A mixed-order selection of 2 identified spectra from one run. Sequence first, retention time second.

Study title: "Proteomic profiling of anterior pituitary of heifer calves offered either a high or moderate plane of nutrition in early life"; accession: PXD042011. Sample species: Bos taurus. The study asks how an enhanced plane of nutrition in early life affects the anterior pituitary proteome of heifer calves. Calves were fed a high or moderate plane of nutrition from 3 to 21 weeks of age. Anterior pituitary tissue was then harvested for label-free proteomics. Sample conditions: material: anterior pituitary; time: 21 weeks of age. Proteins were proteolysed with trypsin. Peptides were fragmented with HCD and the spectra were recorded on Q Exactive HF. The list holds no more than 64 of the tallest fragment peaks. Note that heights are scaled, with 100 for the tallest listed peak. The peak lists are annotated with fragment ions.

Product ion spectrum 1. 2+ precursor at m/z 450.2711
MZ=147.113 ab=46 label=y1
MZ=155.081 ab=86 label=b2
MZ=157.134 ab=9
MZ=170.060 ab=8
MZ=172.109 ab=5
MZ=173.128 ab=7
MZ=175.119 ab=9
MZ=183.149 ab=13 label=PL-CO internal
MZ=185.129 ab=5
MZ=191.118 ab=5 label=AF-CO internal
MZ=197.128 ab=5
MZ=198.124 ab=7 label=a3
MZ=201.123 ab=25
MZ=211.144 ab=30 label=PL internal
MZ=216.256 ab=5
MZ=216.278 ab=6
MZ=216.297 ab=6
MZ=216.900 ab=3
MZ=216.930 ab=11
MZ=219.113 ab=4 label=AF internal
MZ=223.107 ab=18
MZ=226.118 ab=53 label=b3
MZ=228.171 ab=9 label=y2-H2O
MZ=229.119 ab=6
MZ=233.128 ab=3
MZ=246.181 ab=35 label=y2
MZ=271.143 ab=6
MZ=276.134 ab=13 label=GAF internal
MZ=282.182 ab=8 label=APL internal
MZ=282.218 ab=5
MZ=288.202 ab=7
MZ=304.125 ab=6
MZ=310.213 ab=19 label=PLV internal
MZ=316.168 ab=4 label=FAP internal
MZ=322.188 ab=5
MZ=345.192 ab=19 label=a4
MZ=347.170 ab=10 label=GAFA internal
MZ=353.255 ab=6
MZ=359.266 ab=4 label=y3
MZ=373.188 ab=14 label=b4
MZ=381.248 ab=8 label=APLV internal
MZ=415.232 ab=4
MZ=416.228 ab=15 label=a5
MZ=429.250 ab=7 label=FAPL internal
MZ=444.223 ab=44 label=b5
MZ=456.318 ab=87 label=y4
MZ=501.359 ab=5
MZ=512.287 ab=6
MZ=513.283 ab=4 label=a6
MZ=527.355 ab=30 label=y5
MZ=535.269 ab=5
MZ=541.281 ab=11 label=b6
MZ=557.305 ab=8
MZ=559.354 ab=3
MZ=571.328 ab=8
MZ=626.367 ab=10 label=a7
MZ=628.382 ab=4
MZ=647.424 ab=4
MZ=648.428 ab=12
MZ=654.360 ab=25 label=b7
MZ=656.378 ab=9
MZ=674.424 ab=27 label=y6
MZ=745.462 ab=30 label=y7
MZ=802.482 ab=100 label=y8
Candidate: PGAFAPLVK [very strong, 99%]
RT: 60.7 min

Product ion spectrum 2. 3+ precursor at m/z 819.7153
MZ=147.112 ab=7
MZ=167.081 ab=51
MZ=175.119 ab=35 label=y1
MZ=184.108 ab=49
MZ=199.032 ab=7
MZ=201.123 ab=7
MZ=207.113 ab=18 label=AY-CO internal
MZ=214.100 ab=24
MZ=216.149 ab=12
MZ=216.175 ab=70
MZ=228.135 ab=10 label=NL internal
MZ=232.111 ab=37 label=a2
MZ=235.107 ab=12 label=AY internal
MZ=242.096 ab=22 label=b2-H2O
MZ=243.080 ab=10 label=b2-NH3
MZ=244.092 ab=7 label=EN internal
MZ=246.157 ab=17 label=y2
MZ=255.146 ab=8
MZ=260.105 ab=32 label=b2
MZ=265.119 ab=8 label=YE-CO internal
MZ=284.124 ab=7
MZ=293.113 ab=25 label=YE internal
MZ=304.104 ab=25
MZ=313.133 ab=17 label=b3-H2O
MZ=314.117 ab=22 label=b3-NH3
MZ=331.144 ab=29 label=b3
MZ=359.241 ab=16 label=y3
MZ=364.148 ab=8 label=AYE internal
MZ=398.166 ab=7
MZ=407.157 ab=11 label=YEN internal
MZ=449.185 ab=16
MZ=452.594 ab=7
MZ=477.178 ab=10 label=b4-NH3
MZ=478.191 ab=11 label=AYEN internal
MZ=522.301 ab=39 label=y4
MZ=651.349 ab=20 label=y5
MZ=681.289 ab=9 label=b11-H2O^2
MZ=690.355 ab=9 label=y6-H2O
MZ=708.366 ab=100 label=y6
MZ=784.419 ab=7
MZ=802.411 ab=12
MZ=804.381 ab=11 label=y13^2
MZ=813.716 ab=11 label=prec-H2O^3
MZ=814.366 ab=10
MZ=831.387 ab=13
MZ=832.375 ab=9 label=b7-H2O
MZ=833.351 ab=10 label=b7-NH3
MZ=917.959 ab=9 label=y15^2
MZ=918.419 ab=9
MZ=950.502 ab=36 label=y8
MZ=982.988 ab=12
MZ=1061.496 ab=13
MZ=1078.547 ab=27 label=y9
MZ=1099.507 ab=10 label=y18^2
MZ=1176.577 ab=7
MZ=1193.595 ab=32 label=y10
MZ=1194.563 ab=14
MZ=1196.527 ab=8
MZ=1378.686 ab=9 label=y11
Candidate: QMAYENLNDK[Carbamidomethyl]DQELGEYLAR [strong, 85%]
RT: 56.4 min